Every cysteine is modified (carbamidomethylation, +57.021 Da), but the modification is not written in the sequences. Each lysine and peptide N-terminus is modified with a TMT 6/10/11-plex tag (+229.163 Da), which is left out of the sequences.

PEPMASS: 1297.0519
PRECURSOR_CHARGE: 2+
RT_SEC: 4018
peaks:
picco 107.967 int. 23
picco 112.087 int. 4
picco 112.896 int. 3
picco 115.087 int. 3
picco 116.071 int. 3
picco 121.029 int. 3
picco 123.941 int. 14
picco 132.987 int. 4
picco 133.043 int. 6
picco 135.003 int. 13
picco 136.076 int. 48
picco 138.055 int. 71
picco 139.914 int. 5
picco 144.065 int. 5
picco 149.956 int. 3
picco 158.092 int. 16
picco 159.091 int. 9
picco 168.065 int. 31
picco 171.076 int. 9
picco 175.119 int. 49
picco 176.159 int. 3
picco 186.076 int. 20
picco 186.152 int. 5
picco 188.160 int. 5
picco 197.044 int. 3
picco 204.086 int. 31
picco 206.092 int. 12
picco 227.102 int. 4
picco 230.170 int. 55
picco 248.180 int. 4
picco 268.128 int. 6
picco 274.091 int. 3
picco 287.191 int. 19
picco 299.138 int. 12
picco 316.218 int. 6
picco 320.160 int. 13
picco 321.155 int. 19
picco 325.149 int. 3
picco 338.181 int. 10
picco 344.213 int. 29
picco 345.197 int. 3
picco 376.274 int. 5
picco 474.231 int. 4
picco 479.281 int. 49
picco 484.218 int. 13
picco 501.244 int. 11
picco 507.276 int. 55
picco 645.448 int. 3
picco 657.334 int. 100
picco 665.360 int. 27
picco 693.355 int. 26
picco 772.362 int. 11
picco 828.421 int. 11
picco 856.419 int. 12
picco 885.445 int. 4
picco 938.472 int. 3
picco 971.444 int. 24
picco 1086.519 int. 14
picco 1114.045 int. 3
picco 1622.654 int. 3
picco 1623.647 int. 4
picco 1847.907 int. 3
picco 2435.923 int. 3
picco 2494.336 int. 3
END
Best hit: GGYWYN(deam)CCTDSNLN(deam)GVYYR (0.99)
Modified residues: deamidation on N6 and deamidation on N14
Calculated mass: 2592.0889 Da
Mass error: +0.1 ppm
Intensity explained: 66%
Cleavages seen: 13 of 18
Observed mass: 2592.089 Da
Stretches of unproven order: C7-D10, S11-N12, G15-V16
Peak identities: 175.119 is y1; 338.181 is y2; 501.244 is y3; 657.334 is y5; 772.362 is y6; 885.445 is y7; 1086.519 is y9; 1622.654 is y13; 287.191 is b1; 344.213 is b2; 507.276 is b3; 693.355 is b4; 856.419 is b5; 971.444 is b6; 158.092 is y1-NH3; 321.155 is y2-NH3; 484.218 is y3-NH3; 316.218 is a2; 479.281 is a3; 665.360 is a4; 828.421 is a5; 320.160 is internal GVY; 112.087 is immonium R-NH3; 133.043 is immonium C(cam); 136.076 is immonium Y; 159.091 is immonium W; 230.170 is tag ion; 1623.647 is y13+i

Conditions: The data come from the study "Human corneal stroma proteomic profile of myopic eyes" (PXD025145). In terms of species, the sample is from Homo sapiens. Experimental condition: run type: fraction series; material: corneal stroma tissue (surgical lenticule); clinical group: myopia; tmt channels: low myopia (3 pools) and high myopia (3 pools); fraction: fraction 5. Protease used: trypsin. Measured on Q Exactive (HCD).